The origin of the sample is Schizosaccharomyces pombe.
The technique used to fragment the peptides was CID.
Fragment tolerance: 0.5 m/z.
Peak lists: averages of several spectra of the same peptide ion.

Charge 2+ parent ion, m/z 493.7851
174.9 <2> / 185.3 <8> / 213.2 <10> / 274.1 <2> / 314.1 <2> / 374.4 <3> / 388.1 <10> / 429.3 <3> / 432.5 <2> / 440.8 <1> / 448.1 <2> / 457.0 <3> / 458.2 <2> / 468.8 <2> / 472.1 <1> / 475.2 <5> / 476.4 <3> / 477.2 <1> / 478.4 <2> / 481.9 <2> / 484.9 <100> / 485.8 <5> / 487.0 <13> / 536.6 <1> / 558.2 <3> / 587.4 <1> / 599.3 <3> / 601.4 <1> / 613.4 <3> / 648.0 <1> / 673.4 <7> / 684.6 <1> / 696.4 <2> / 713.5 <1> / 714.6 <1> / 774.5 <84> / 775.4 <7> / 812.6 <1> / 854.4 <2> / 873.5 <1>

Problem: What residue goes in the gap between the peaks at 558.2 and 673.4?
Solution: The gap comes to 115.2. The residue that fits is aspartate (D), residue mass 115.0.

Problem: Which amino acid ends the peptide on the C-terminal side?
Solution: R, that is, arginine.

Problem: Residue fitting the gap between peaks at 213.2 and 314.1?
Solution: The separation is 100.9, consistent with threonine (T) at residue mass 101.0.

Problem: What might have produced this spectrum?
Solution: IVTDAVNVR
Probability correct: 0.99
Alternative assignments: none found

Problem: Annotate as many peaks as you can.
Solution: p-H2O 2+ (484.9), y7 (774.5), y4 (487.0), b2 (213.2), y3 (388.1), y6 (673.4), y7 iso1 (775.4), b4 (429.3), b6 (599.3), y5 (558.2), b3 (314.1), y1 (174.9), b7-NH3 (696.4)

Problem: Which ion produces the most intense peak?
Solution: The ion p-H2O 2+ accounts for m/z 484.9: the whole peptide after loss of water.

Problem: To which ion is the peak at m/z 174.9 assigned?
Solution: The signal at m/z 174.9 is annotated y1: the last residue (R), charge 1+.